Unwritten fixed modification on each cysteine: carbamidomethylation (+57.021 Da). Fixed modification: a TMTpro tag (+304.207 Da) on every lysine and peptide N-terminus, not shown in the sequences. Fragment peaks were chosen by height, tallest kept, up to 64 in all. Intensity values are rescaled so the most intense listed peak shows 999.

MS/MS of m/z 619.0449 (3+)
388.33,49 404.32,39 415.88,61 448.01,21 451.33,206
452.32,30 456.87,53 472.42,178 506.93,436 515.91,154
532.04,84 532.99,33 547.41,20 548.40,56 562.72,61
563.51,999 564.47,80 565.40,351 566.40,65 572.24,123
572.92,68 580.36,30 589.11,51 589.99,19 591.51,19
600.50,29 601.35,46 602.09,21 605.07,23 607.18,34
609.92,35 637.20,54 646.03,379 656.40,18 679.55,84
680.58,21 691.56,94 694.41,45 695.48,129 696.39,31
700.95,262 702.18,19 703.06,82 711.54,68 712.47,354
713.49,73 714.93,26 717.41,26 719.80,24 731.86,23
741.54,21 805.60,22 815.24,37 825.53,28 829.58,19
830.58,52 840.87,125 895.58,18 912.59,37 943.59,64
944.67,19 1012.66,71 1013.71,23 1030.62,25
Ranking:
1. VPSELISLFNK: 0.99
Modifications: only the fixed ones
Molecular formula: C74[13C]14H145N15[15N]4O23
Intensity explained: 67%
Backbone bonds with an ion: 8 of 10
Protein match: Armadillo repeat-containing X-linked protein 1 (ARMCX1, Q9P291)
Protein positions: 369-379
Taxon: Homo sapiens
Precursor neutral mass: 1854.113 Da
Peak labels:
| m/z | ion |
|---|---|
| 563.51 | b8-H2O 2+ |
| 506.93 | b7-H2O 2+ |
| 646.03 | b9 2+ |
| 712.47 | y3 |
| 565.40 | y2 |
| 451.33 | y1 |
| 472.42 | b6 2+ |
| 515.91 | b7 2+ |
| 695.48 | y3-NH3 |
| 572.24 | b8 2+ |
| 703.06 | b10 2+ |
| 713.49 | y3 iso1 |
| 566.40 | y2 iso1 |
| 943.59 | b6 |
| 456.87 | y5 2+ |
| 830.58 | b5 |
| 404.32 | b1 |
| 912.59 | y5 |
| 696.39 | y3-NH3 iso1 |
| 452.32 | y1 iso1 |
| 825.53 | y4 |
| 717.41 | b4 |
| 1030.62 | b7 |
| 944.67 | b6 iso1 |

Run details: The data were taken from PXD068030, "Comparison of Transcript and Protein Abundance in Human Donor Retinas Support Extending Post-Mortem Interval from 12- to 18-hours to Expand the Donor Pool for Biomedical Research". The origin of the sample is Homo sapiens. Recorded for this sample: material: retina (macular punch inferior to fovea); mixed in multiplex: post-mortem interval 12 h and 18 h, 7 donors; fraction: high pH fraction 40% acetonitrile. The protease here was trypsin. Fragmentation by CID; spectra measured on Orbitrap Eclipse. MS2 resolution: low (0.5 m/z tolerance).